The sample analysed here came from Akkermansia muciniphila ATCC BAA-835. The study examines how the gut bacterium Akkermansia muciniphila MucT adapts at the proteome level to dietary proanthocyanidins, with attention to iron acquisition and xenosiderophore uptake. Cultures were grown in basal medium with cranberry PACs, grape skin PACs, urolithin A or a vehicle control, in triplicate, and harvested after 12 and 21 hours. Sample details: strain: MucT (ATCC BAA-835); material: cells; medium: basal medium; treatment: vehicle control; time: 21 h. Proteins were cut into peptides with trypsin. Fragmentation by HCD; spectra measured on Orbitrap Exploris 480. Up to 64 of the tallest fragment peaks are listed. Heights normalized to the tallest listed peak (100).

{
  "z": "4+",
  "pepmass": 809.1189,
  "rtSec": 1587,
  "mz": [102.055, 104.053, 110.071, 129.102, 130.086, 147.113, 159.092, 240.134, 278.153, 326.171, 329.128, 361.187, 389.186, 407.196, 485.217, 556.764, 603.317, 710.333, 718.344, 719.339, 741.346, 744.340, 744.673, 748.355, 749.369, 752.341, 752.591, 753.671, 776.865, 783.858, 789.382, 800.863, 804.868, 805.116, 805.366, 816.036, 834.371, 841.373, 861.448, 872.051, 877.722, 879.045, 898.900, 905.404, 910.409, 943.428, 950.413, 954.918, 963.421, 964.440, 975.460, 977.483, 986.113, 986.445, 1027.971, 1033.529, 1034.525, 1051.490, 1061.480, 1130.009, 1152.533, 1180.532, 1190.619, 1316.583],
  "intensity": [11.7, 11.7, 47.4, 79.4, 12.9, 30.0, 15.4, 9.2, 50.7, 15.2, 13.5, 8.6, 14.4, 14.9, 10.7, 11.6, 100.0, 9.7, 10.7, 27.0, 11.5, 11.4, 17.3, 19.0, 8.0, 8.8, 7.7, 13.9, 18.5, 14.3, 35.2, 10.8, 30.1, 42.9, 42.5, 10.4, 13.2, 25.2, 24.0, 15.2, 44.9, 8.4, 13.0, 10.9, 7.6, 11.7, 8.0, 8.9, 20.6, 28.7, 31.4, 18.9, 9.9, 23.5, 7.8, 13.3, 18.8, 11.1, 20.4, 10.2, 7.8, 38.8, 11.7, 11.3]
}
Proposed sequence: VEDRTFICSEKEEDAGPTNHWADPVEMK (prob. 99%)
Molecular formula: C138H209N37O49S2
Calculated mass: 3232.4441 Da
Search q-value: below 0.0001
Protein: Phosphoenolpyruvate carboxykinase [GTP] (pckG, B2URF0)
Protein's organism: Akkermansia muciniphila
Observed mass: 3232.446 Da
Fragment annotation: 603.32 [y5], 129.10 [y1-H2O], 278.15 [y2], 110.07 [imm H], 877.72 [b23+++], 805.12 [p-NH3++++ iso1], 805.37 [p-NH3++++ iso2], 1180.53 [b10], 789.38 [y7], 975.46 [y8], 804.87 [p-NH3++++], 147.11 [y1], 719.34 [b12++], 841.37 [b14++], 861.45 [b7], 986.45 [b26+++ iso1], 963.42 [y17++], 1061.48 [b19++], 776.87 [y14++], 159.09 [imm W], 326.17 [internal PVE], 407.20 [y3], 389.19 [y3-H2O], 783.86 [b13++], 753.67 [b20+++], 834.37 [y15++], 898.90 [y16++], 130.09 [y1-NH3], 102.06 [imm E], 104.05 [imm M], 556.76 [y9++], 741.35 [y13++], 1051.49 [b9], 905.40 [b16++], 718.34 [y6], 1130.01 [b20++], 986.11 [b26+++], 710.33 [b12-H2O++], 1152.53 [a10]